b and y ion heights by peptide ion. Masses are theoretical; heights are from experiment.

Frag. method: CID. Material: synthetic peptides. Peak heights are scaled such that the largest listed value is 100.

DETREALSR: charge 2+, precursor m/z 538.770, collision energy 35
416.735	100 = y7++
481.257	81 = y8++
815.389	10 = b7
446.272	7 = y4
575.315	7 = y5
902.421	6 = b8
631.268	4 = b5
245.077	3 = b2
408.198	3 = b7++
175.119	3 = y1
262.151	2 = y2
702.305	2 = b6
375.235	2 = y3
502.226	2 = b4
366.212	1 = y6++
346.124	1 = b3
451.714	1 = b8++
351.656	1 = b6++
832.464	1 = y7
731.416	1 = y6
288.161	1 = y5++

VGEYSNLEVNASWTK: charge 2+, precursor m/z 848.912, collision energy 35
934.463	100 = y8
706.346	66 = y12++
706.352	66 = y6
805.420	54 = y7
1248.622	41 = y11
1047.547	31 = y9
521.272	27 = y4
1161.590	27 = y10
991.473	17 = b9
592.309	15 = y5
1176.553	14 = b11
1411.685	14 = y12
763.362	13 = b7
892.405	12 = b8
434.240	11 = y3
799.378	9 = y14++
1105.516	8 = b10
1263.585	7 = b12
449.203	6 = b4
770.868	6 = y13++
650.278	6 = b6
1550.712	5 = b14
1449.664	5 = b13
536.235	4 = b5
286.140	3 = b3
248.160	3 = y2
624.815	2 = y11++
403.214	1 = y7++
1597.749	1 = y14
524.277	1 = y9++
1540.728	1 = y13

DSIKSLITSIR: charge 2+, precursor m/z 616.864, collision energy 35
789.483	100 = y7
559.351	29 = y10++
702.451	25 = y6
917.578	24 = y8
589.367	23 = y5
459.293	20 = y8++
476.283	17 = y4
515.835	8 = y9++
531.277	5 = b5
375.235	5 = y3
757.445	3 = b7
644.361	3 = b6
444.245	2 = b4
288.203	2 = y2
316.150	2 = b3
858.493	1 = b8
1030.662	1 = y9
1058.609	1 = b10
945.525	1 = b9
203.066	1 = b2
175.119	1 = y1
266.142	1 = b5++
379.226	1 = b7++
473.266	1 = b9++
295.187	1 = y5++
395.245	1 = y7++

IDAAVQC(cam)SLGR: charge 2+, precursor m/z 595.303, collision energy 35
720.346	100 = y6
819.414	51 = y7
470.261	33 = b5
481.248	30 = y9++
890.451	20 = y8
432.257	18 = y4
961.488	17 = y9
232.140	16 = y2
371.193	14 = b4
958.466	14 = b9
300.155	14 = b3
229.118	11 = b2
758.350	9 = b7
345.224	7 = y3
1015.488	5 = b10
1076.515	5 = y10
845.382	4 = b8
538.761	4 = y10++
410.211	3 = y7++
360.677	2 = y6++
175.119	2 = y1
592.287	2 = y5
445.729	2 = y8++

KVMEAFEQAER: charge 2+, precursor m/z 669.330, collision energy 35
1110.488	100 = y9
850.405	56 = y7
779.368	46 = y6
1209.557	46 = y10
979.448	40 = y8
632.300	21 = y5
503.257	17 = y4
1163.540	10 = b10
835.402	10 = b7
559.291	9 = b5
375.199	7 = y3
488.254	7 = b4
706.359	7 = b6
605.282	6 = y10++
1034.498	4 = b9
963.460	4 = b8
228.171	4 = b2
359.211	4 = b3
555.748	3 = y9++
304.162	3 = y2
582.274	1 = b10++
490.228	1 = y8++
390.188	1 = y6++
418.205	1 = b7++
482.234	1 = b8++
280.149	1 = b5++

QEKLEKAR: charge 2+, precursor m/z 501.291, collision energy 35
372.740	100 = y6++
175.119	62 = y1
374.251	56 = y3
616.378	53 = y5
744.473	53 = y6
873.515	31 = y7
258.108	28 = b2
246.156	23 = y2
386.203	22 = b3
414.235	21 = b7++
827.462	18 = b7
628.330	13 = b5
252.150	9 = y4++
756.425	6 = b6
250.147	4 = b4++
503.294	2 = y4

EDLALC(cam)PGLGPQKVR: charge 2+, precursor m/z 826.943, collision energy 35
951.573	100 = y9
704.908	65 = y13++
762.422	51 = y14++
799.365	35 = b7
1111.604	35 = y10
684.415	26 = y6
702.313	18 = b6
612.848	16 = y11++
627.394	15 = y5
648.366	14 = y12++
556.306	13 = y10++
797.499	13 = y7
1224.688	12 = y11
739.887	9 = b14++
476.290	9 = y9++
542.282	8 = b5
1478.767	8 = b14
854.521	7 = y8
856.387	5 = b8
358.161	5 = b3
399.253	5 = y7++
429.198	5 = b4
1295.725	4 = y12
1251.604	3 = b12
690.353	3 = b13++
1408.809	3 = y13
1026.492	3 = b10
402.282	3 = y3
1123.545	3 = b11
969.471	3 = b9
530.341	2 = y4
245.077	2 = b2
274.187	2 = y2
1379.699	1 = b13
1523.836	1 = y14

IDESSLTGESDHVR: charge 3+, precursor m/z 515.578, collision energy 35
658.807	100 = y12++
716.321	70 = y13++
594.286	17 = y11++
550.770	16 = y10++
229.118	13 = b2
507.254	7 = y9++
450.712	6 = y8++
400.188	5 = y7++
358.161	3 = b3
445.193	2 = b4
799.369	1 = y7
613.305	1 = y5
900.417	1 = y8
274.187	1 = y2
645.309	1 = b6
371.678	1 = y6++
532.225	1 = b5
307.156	1 = y5++
526.273	1 = y4
803.378	1 = b8
742.348	1 = y6
932.421	1 = b9
206.127	1 = y3++
175.119	1 = y1
636.273	1 = b12++
685.807	1 = b13++
746.357	1 = b7
1013.501	1 = y9
1134.480	1 = b11
411.246	1 = y3
1100.533	1 = y10
263.640	1 = y4++